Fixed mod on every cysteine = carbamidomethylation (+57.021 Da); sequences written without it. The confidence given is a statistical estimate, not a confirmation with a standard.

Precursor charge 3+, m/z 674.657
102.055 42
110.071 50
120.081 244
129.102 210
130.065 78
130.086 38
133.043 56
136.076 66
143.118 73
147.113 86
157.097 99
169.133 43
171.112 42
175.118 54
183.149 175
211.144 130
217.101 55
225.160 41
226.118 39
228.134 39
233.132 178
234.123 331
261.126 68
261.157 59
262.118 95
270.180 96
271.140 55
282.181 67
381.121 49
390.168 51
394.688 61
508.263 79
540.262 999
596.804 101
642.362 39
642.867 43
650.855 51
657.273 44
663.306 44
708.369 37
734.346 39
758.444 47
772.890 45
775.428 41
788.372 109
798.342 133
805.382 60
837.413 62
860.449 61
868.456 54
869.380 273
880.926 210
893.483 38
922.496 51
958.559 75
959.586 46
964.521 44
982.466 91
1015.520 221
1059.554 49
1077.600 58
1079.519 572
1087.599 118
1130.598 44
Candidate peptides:
1. NFSEEDGIAHFINSSLNK - confident
Intensity explained: 26% | Bonds covered: 11 of 17 | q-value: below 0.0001 | Measured neutral mass: 2020.949 Da | Order taken from the database: N1-F2, G7-I8, I12-L16
Matched peaks: 147.113 (y1 +K), 261.157 (y2 +N), 775.428 (y7), 922.496 (y8 +F), 1059.554 (y9 +H), 1130.598 (y10 +A), 650.855 (y12^2 +GI), 708.369 (y13^2 +D), 772.890 (y14^2 +E), 837.413 (y15^2 +E), 880.926 (y16^2 +S), 262.118 (b2 +NF), 129.102 (y1-H2O), 130.086 (y1-NH3), 234.123 (a2), 102.055 (Imm-E), 110.071 (Imm-H), 120.081 (Imm-F)
Apparently also in the isolation window: M(ox)IESIQELLQK, charge 2, m/z 674.36; its peaks: 261.126 (b2), 390.168 (b3), 758.444 (y6), 958.559 (y8), 1087.599 (y9)

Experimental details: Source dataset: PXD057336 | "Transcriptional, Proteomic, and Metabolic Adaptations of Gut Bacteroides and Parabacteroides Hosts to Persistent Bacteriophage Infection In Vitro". The peptides result from digestion with trypsin. Fragmentation was carried out by HCD, with Orbitrap Exploris 480 as the instrument.